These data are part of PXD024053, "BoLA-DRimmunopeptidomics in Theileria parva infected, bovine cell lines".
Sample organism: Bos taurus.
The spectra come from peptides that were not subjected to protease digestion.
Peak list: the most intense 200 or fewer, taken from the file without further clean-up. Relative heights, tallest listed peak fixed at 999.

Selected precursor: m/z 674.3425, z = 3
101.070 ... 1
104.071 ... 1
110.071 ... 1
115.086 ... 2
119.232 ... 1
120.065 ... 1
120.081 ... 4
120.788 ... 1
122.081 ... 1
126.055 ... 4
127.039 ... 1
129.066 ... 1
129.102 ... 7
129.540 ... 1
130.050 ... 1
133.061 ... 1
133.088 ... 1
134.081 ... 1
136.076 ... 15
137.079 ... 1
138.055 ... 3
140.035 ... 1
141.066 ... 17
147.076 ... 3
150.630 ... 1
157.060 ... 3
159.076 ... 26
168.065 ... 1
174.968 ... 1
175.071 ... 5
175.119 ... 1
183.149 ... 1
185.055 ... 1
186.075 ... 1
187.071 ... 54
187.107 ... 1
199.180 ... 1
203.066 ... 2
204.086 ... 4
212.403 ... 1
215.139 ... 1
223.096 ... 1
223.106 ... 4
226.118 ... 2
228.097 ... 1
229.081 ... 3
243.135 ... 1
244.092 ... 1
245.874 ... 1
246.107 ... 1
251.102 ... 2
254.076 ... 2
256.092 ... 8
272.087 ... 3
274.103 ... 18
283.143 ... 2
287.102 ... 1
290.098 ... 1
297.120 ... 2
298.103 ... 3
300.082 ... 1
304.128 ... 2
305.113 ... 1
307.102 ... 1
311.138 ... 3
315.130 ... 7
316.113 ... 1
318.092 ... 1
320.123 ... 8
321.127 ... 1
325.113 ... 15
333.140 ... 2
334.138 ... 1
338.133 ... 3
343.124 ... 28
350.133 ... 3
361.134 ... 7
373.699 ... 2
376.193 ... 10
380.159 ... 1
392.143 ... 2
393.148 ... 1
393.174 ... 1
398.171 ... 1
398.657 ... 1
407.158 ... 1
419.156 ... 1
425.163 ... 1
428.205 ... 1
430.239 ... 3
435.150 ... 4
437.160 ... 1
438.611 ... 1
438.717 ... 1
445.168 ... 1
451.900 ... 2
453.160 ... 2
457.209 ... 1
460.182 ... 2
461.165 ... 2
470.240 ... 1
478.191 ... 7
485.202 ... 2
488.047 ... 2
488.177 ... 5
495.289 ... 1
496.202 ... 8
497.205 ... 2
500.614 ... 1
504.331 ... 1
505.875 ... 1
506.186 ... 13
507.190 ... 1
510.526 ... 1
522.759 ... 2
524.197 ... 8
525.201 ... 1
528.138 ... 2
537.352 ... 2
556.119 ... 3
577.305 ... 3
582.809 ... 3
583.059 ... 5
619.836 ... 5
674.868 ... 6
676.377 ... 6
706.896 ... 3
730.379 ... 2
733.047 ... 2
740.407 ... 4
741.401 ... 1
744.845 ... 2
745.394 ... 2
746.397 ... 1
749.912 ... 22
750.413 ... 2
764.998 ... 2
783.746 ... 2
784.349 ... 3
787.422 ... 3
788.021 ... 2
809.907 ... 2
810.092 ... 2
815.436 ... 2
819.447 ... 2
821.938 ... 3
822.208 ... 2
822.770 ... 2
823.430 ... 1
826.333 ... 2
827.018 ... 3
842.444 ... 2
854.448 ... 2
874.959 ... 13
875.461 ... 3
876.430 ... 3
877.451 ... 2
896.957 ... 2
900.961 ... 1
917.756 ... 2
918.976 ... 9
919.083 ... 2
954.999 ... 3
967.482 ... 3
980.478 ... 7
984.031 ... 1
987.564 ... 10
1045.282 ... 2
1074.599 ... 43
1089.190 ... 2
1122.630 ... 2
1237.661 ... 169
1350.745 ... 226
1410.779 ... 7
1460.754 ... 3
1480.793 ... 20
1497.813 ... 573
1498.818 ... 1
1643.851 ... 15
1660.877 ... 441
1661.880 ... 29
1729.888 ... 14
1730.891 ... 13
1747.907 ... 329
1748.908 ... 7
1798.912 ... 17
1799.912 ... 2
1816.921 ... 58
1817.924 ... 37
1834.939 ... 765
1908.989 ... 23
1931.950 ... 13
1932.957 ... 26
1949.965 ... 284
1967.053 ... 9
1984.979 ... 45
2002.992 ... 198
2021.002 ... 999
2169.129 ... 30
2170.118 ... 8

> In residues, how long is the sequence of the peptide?
17 residues in total.

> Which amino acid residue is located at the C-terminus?
Residue: serine (S).

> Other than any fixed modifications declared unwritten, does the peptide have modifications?
Negative.

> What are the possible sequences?
ADSSYFLYSKLRVDRNS
Confidence: secure, 99%
Also possible: none found

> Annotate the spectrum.
376.19: y3, 373.70: y6^2+, 430.24: y7^2+, 987.56: y8, 1074.60: y9, 1237.66: y10, 1350.75: y11, 1497.81: y12, 1660.88: y13, 1747.91: y14, 1834.94: y15, 1949.97: y16, 187.07: b2, 274.10: b3, 361.13: b4, 524.20: b5, 784.35: b7, 203.07: y2-NH3, 842.44: y7-NH3, 1480.79: y12-NH3, 740.41: y12-H2O^2+, 1643.85: y13-NH3, 821.94: y13-H2O^2+, 1729.89: y14-H2O, 1816.92: y15-H2O, 1931.95: y16-H2O, 256.09: b3-H2O, 343.12: b4-H2O, 506.19: b5-H2O, 159.08: a2, 246.11: a3, 333.14: a4, 496.20: a5, 2021.00: prec, 147.08: internal-SS-CO, 157.06: internal-SS-H2O, 175.07: internal-SS, 223.11: internal-SY-CO, 251.10: internal-SY, 272.09: internal-DSS-H2O, 283.14: internal-YF-CO, 290.10: internal-DSS, 311.14: internal-YF, 320.12: internal-SSY-H2O, 338.13: internal-SSY, 380.16: internal-SYF-H2O, 398.17: internal-SYF, 453.16: internal-DSSY, 485.20: internal-SSYF, 120.08: F immonium, 136.08: Y immonium, 137.08: Y immonium iso1, 321.13: internal-SSY-H2O iso1, 497.21: a5 iso1, 507.19: b5-H2O iso1, 525.20: b5 iso1, 1498.82: y12 iso1, 1661.88: y13 iso1, 1730.89: y14-H2O iso1, 1748.91: y14 iso1, 1817.92: y15-H2O iso1, 1932.96: y16-H2O iso1

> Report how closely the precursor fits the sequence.
The error is +2.1 ppm relative to the theoretical m/z of 674.3411.

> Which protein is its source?
Ig-like domain-containing protein (A0A3Q1M3L6), residues 308 to 324.

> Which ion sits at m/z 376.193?
Identity of m/z 376.193: y3 - the last 3 residues (RNS), charge 1+.